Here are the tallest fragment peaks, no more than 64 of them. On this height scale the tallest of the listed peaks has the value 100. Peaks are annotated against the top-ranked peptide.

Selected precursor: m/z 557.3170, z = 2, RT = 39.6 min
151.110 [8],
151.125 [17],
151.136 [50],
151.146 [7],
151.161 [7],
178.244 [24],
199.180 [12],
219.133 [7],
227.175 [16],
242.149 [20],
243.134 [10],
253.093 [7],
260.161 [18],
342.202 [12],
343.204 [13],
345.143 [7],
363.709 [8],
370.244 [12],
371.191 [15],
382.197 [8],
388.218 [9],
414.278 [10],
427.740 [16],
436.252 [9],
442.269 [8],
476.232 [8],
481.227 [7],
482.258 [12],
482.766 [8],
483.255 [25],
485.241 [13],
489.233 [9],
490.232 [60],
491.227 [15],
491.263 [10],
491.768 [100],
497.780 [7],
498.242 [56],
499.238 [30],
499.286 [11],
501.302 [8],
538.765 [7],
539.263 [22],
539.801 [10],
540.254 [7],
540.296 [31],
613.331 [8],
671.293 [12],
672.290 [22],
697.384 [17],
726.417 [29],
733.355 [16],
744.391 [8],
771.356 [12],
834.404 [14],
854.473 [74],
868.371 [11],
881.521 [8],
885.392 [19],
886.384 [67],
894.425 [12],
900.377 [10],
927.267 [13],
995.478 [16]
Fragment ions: y2 = 260.161; y3 = 388.218; y4 = 501.302; y6 = 744.391; b3 = 370.244; b4 = 499.286; b5 = 613.331; b6 = 726.417; b6^2 = 363.709; b7 = 854.473; b7^2 = 427.740; b8^2 = 491.768; y2-18 = 242.149; y2-17 = 243.134; y3-17 = 371.191; b4-17 = 482.258; b8-18^2 = 482.766; b8-17^2 = 483.255
ID: KLQENLQQL 0.99
Chemical formula: C48H84N14O16
Calculated monoisotopic mass: 1112.6190 Da
Error: +0.4 ppm
Explained intensity: 34%
Protein match: Syntaxin-12 (STX12, Q86Y82)
Protein positions: 58-66
Organism: Homo sapiens
Order not fixed by the main ion series: K1-Q3

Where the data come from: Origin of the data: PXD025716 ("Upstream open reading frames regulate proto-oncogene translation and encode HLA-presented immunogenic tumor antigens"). Sample organism: Homo sapiens. Conditions of this sample: material: CD34-enriched hematopoietic progenitor cells from mobilized blood; clinical group: benign (no hematological malignancy); extract: HLA class I peptides (W6/32 immunoaffinity); method: nano-LC-MS/MS, Orbitrap Fusion Lumos, CID, positive. The peptides were analyzed without enzymatic digestion. For these spectra the fragmentation method was CID.